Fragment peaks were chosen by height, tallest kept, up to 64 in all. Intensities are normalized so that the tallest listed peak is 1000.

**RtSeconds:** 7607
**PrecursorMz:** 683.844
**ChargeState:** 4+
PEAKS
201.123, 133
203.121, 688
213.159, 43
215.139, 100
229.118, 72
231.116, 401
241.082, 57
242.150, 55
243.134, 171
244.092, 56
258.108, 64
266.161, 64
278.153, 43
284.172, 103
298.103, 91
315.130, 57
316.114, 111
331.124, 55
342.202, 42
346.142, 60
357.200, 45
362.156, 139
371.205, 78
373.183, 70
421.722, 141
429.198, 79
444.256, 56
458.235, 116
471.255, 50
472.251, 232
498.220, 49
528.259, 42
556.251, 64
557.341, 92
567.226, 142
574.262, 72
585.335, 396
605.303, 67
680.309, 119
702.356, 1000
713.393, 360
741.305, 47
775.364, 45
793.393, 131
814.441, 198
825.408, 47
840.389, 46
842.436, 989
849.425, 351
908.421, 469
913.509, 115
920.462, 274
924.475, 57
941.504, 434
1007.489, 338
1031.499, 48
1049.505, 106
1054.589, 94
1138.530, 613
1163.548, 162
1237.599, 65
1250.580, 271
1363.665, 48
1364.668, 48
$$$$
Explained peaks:
201.123: int(LS)
213.159: int(VL)
215.139: int(LE-CO)
229.118: int(EV)
242.150: int(LQ)
243.134: int(LE)
244.092: int(NE)
258.108: int(QE)
266.161: y(2)-H2O
284.172: y(2)
298.103: int(EAD-H2O)
315.130: int(NEA)
316.114: int(EAD)
331.124: int(SNE)
342.202: int(EVL)
357.200: b(6)++
371.205: y(3)
373.183: b(3)
421.722: b(7)++
429.198: int(LEAD)
444.256: a(4)
458.235: y(4)
471.255: b(8)++
472.251: b(4)
556.251: int(PFSSH)
557.341: a(5)
585.335: b(5)
605.303: y(5)
702.356: y(6)
713.393: b(6)
775.364: y(14)++
814.441: a(7)
825.408: b(7)-NH3
842.436: b(7)
849.425: y(7)
913.509: a(8)
920.462: y(8)
924.475: b(8)-NH3
941.504: b(8)
1007.489: b(18)-NH3++
1031.499: y(9)-H2O
1049.505: y(9)
1054.589: b(9)
1163.548: y(10)
1250.580: y(11)
1363.665: y(12)
1364.668: y(12) M+1
Putative peptide: SREVLQEVLEADLSNEAFPFSSHK
Estimated probability: 99%
Modified residues: none
Theoretical neutral mass: 2731.3453 Da
Intensity explained: 71%
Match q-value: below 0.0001
From protein: Sarcosine dehydrogenase, mitochondrial (sardh, A0A8C4NZ72)
Protein positions: 687-710
Protein's organism: Dicentrarchus labrax
Measured neutral mass: 2731.347 Da
Residues whose order the peaks leave open: S1-E3, A11-D12, H23-K24
Further peaks fit a co-eluting peptide: MVMVDLLC[+57.0215]EMK (2+, m/z 684.82): b(2) 231.116, y(2) 278.153, b(3) 362.156, y(4) 567.226, y(5) 680.309, y(6) 793.393, y(7) 908.421, y(9) 1138.530, y(10) 1237.599

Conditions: Source species: Dicentrarchus labrax. Recorded for this sample: material: liver; time: 85 days of feeding. The protease here was trypsin. For these measurements the instrument was Q Exactive.